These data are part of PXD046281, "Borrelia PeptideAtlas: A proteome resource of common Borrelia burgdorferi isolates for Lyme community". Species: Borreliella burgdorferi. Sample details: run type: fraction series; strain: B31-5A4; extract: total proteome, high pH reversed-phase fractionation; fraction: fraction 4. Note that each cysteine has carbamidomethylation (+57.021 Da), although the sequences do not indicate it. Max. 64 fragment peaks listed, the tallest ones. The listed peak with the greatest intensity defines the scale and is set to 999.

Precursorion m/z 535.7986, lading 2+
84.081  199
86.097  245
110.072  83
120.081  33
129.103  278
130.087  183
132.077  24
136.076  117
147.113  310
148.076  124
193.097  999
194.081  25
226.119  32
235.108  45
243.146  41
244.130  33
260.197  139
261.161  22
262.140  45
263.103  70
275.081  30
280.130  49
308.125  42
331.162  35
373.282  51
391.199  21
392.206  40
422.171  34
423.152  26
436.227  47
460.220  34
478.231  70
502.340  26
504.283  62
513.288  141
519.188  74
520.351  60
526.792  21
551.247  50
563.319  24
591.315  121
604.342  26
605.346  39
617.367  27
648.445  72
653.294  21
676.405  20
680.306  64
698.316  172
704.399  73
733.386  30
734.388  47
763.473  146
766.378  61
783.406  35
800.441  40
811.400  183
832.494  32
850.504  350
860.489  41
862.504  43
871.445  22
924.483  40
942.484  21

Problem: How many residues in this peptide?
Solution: Length: 8 residues.

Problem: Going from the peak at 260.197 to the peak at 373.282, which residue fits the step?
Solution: For a gap of 113.085, the match is leucine or isoleucine (L/I), with residue mass 113.084.

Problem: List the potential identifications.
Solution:
* [+42.0106]-QHM[+15.9949]RSLIK: highly likely

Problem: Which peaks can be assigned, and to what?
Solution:
147.113	y1
129.103	y1-H2O
86.097	Imm-L/I
84.081	Imm-K-NH3
130.087	y1-NH3
811.400	b6
698.316	b5
763.473	y6
260.197	y2
110.072	Imm-H
680.306	b5-H2O
373.282	y3
308.125	b2
860.489	b7-CH4SO
924.483	b7
783.406	a6
526.792	precursor-H2O 2+

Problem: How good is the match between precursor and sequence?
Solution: The m/z should be 535.7924 in theory, so the error is +11.6 ppm.

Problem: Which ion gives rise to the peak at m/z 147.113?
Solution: It is y1 at m/z 147.113: the last residue (K), charge 1+.

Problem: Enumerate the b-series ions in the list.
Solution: b2, b5, b6 and b7.